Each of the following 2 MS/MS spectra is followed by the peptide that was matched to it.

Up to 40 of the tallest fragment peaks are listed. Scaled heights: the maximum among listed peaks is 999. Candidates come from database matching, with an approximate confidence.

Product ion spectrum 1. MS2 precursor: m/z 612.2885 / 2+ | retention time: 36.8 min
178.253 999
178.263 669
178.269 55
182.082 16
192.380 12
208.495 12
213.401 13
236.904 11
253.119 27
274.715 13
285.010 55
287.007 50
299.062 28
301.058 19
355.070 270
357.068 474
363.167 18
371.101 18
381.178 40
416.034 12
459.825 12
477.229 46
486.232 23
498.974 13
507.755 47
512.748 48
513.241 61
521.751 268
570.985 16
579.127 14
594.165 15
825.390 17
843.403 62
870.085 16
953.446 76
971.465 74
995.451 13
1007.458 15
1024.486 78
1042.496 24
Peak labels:
y1: 182.082
y2: 253.119
y3: 381.178
y8: 995.451
b7: 843.403
b8: 971.465
b8++: 486.232
b9: 1042.496
b9++: 521.751
y3-H2O: 363.167
b7-H2O: 825.390
b8-H2O: 953.446
b8-H2O++: 477.229
b9-H2O: 1024.486
b9-H2O++: 512.748
b9-NH3++: 513.241
Call: EVSQHVYQAY (0.90)
Modifications: none
Molecular formula: C55H78N14O18
Explained intensity: 24%
Bond coverage: 4 of 9
Protein: AP-1 complex subunit beta-1 (AP1B1, Q10567)

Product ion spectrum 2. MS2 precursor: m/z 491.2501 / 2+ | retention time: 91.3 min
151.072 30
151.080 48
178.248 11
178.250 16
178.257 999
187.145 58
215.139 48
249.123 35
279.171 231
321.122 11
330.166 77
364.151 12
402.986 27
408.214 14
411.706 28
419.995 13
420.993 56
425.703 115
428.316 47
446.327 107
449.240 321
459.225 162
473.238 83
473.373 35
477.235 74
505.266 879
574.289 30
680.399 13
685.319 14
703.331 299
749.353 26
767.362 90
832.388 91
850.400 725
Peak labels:
y2: 279.171
y3: 408.214
y4: 505.266
y6: 767.362
b2: 215.139
b3: 330.166
b4: 477.235
b5: 574.289
b6: 703.331
b7: 850.400
y6-H2O: 749.353
b4-H2O: 459.225
b6-H2O: 685.319
b7-H2O: 832.388
a2: 187.145
a4: 449.240
int(IDFP): 473.238
Call: TIDFPEFL (0.99)
Modifications: none
Molecular formula: C48H68N8O14
Explained intensity: 67%
Bond coverage: 6 of 7
Protein: Calmodulin-1 (CALM1, P0DP23)

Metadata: The sample under study is from Homo sapiens. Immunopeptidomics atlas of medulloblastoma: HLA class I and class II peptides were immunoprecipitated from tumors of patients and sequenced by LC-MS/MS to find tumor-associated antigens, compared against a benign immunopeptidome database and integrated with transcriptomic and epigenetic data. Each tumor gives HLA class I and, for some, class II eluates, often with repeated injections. Conditions of this sample: material: brain tumor tissue; clinical group: medulloblastoma; extract: HLA class I immunoprecipitation (W6/32). Digestion protocol: none (no protease). The mass spectrometer used was Orbitrap Fusion Lumos, with CID as the fragmentation method.